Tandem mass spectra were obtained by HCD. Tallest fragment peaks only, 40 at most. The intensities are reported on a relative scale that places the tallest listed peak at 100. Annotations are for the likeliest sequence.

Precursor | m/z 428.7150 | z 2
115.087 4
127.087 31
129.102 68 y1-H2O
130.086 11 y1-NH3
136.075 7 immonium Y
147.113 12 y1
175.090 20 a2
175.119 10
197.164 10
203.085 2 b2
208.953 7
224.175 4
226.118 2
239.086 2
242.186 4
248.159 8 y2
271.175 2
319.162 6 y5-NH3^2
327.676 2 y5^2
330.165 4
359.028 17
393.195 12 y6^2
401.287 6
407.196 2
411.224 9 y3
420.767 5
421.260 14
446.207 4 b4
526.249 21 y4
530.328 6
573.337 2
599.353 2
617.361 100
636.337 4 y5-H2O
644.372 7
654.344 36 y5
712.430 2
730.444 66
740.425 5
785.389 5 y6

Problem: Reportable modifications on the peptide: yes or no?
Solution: Modifications to report: none.

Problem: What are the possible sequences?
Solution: AMKDYTK (99%)

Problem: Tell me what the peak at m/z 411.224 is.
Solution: m/z 411.224 is due to y3, that is, the last 3 residues (YTK), charge 1+.

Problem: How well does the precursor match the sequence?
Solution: From the calculated m/z, 428.7153, an error of -0.7 ppm follows.

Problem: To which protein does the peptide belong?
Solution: Stress-induced-phosphoprotein 1 (STIP1, P31948), residues 440 to 446.